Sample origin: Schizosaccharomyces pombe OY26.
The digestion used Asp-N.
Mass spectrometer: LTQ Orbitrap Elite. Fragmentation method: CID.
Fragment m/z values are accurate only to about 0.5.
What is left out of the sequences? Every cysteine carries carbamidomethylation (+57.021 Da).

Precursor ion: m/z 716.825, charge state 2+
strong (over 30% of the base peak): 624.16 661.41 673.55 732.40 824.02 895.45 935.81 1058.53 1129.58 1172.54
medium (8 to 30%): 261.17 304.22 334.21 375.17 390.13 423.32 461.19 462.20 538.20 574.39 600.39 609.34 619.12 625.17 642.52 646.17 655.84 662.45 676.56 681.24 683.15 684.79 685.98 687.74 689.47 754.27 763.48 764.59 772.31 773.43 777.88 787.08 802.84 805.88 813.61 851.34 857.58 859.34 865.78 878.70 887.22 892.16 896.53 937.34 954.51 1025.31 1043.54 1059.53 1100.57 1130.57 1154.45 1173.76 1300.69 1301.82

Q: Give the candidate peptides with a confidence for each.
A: DGMAYYASLAEKN
Confidence: 99%

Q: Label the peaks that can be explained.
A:
y2: 261.17
y3: 390.13
y4: 461.19
y5: 574.39
y6: 661.41
y7: 732.40
y8: 895.45
y9: 1058.53
y10: 1129.58
b3: 304.22
b4: 375.17
b5: 538.20
b7: 772.31
b8: 859.34
b10: 1043.54
b11: 1172.54
b12: 1300.69
b7-H2O: 754.27
b9-H2O: 954.51
b11-H2O: 1154.45
y4 M+1: 462.20
y6 M+1: 662.45
y8 M+1: 896.53
y9 M+1: 1059.53
y10 M+1: 1130.57
b12 M+1: 1301.82

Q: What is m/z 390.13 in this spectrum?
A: It is y3 at m/z 390.13: the last 3 residues (EKN), charge 1+.

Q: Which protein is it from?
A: Squalene synthase (erg9, P36596), residues 149 to 161.